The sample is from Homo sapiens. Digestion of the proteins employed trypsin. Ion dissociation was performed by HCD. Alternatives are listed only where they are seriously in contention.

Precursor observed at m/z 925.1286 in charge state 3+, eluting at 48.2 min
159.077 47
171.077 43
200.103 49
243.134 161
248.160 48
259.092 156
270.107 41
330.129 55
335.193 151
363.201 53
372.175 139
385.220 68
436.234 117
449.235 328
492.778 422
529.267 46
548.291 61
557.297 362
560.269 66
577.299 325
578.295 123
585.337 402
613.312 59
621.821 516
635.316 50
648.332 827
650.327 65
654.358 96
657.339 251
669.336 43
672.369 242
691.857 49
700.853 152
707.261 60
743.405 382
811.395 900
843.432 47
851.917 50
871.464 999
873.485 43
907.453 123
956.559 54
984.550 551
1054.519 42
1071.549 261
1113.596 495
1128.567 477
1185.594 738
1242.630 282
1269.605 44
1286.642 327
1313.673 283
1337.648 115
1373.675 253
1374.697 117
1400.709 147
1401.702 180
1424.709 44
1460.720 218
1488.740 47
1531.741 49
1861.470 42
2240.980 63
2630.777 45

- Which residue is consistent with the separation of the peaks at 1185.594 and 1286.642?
  The spacing of 101.048 matches threonine (T), whose residue mass is 101.048.

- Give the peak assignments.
  y(2) 248.160 | y(3) 335.193 | y(4) 449.235 | y(5) 577.299 | y(6) 648.332 | y(7) 811.395 | y(9) 1071.549 | y(10) 1128.567 | y(11) 1185.594 | y(12) 1286.642 | y(13) 1373.675 | y(15) 1531.741 | b(3) 385.220 | b(5) 585.337 | b(6) 672.369 | b(7) 743.405 | b(8) 871.464 | b(8)²⁺ 436.234 | b(9) 984.550 | b(9)²⁺ 492.778 | b(10) 1113.596 | b(10)²⁺ 557.297 | b(11) 1242.630 | b(11)²⁺ 621.821 | b(12) 1313.673 | b(12)²⁺ 657.339 | b(13) 1400.709 | b(13)²⁺ 700.853 | b(17)²⁺ 851.917 | y(5)-NH3 560.269 | y(8)-NH3 907.453 | y(9)-NH3 1054.519 | y(12)-NH3 1269.605 | y(12)-NH3²⁺ 635.316 | b(6)-H2O 654.358 | b(7)-H2O²⁺ 363.201 | b(10)-H2O²⁺ 548.291 | b(11)-NH3²⁺ 613.312 | b(13)-H2O²⁺ 691.857 | a(9) 956.559 | internal SA 159.077 | internal AQ 200.103 | internal LE 243.134 | internal EE 259.092 | internal EEA 330.129 | internal LEE 372.175 | b(13) 13C 1401.702

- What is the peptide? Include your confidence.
  RVESISAQLEEASSTGGFLYAQNSTK (almost certain, 99%)

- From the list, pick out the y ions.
  y2, y3, y4, y5, y6, y7, y9, y10, y11, y12, y13 and y15.

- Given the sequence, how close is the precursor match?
  Computed m/z 925.1261, giving +2.6 ppm error.

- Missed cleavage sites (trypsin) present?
  Yes, 1; the enzyme did not cut after R1.